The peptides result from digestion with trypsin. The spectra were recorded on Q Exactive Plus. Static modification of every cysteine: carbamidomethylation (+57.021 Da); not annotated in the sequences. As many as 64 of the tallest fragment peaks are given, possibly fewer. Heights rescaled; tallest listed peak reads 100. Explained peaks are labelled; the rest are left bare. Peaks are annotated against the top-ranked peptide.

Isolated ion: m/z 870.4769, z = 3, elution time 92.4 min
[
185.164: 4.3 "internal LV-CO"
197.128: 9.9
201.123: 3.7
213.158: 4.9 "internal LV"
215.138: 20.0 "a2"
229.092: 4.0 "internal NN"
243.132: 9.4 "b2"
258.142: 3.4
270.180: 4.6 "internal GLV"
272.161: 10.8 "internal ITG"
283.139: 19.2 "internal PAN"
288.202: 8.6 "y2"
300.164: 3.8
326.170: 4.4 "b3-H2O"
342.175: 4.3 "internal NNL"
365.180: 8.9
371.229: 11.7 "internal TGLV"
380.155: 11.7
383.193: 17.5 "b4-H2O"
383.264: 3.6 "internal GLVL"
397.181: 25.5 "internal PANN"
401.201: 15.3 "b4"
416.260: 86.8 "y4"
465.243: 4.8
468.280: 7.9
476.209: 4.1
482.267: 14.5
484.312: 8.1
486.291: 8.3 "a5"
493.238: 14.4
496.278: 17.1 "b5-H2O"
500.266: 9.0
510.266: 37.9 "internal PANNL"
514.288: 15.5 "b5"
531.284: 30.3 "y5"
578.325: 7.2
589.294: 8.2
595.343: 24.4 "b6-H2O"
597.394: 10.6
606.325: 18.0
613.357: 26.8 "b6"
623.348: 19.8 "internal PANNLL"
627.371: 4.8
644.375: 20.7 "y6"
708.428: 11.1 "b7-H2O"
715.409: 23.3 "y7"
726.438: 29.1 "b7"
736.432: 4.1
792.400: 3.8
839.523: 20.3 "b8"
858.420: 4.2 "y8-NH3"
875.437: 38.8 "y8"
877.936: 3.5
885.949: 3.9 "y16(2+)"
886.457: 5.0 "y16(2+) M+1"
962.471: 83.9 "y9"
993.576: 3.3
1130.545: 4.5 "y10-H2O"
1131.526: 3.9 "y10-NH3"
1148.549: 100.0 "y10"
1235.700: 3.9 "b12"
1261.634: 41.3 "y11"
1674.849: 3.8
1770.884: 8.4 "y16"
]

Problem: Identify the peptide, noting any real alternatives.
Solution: EITGLVLLPANNLLWSCAIDGAIR (99%)

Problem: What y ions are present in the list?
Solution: y2, y4, y5, y6, y7, y8, y9, y10, y11 and y16.

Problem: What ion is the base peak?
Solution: m/z 1148.549 is due to y10, that is, the last 10 residues (WSCAIDGAIR), charge 1+.